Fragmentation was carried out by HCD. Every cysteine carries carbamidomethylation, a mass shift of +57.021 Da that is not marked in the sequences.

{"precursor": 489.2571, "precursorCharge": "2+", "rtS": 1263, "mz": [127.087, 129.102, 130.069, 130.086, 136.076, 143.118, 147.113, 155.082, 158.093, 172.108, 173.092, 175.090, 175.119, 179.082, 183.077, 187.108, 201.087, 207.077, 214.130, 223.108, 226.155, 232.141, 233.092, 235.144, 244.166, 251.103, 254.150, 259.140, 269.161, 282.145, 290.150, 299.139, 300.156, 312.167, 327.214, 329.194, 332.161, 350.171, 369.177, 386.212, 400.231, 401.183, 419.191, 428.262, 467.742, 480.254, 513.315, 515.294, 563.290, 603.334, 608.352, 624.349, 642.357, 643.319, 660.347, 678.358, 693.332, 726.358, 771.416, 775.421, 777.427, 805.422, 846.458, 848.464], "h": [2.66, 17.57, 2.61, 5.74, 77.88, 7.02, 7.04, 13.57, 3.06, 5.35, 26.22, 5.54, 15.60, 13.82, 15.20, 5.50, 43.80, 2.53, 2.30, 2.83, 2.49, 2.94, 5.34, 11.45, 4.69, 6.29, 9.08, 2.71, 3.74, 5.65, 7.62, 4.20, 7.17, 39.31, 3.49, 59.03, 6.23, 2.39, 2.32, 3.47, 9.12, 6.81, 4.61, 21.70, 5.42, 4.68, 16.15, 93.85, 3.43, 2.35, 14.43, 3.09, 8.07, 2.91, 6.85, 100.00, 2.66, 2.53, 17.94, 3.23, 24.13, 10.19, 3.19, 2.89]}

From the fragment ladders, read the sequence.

For the precursor at m/z 489.2571 in charge state 2+, the neutral mass is 976.500 Da.

The y ions, taken from the C-terminus, build up from water plus a proton (19.018):
y1 175.119: +156.101 = R
y2 232.141: +57.022 = G
y3 329.194: +97.053 = P
y4 428.262: +99.068 = V
y5 515.294: +87.032 = S
y6 678.358: +163.064 = Y
y7 777.427: +99.069 = V
y8 848.464: +71.037 = A
From the last y ion to the intact peptide (MH+): 129.04 = E

b ions, from the N-terminus, starting at a proton (1.007):
b2 201.087: +200.080 = a gap that may be A + E (this step gives no order)
b3 300.156: +99.069 = V

Matched peptide: EAVYSVPGR. Calculated mass: 976.498 Da.

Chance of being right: 99%
Peak labels: {"678.358": "y6", "515.294": "y5", "136.076": "imm Y", "329.194": "y3", "201.087": "b2", "312.167": "y3-NH3", "173.092": "a2", "777.427": "y7", "428.262": "y4", "175.119": "y1", "183.077": "b2-H2O", "155.082": "int(PG)", "254.150": "int(VPG)", "300.156": "b3", "660.347": "y6-H2O", "251.103": "int(YS)", "332.161": "int(VYS-H2O)", "282.145": "b3-H2O", "187.108": "int(SV)", "233.092": "int(YS-H2O)", "480.254": "precursor-H2O++", "158.093": "y1-NH3", "232.141": "y2", "848.464": "y8", "223.108": "int(YS-CO)", "127.087": "int(PG-CO)", "350.171": "int(VYS)", "214.130": "y2-H2O"}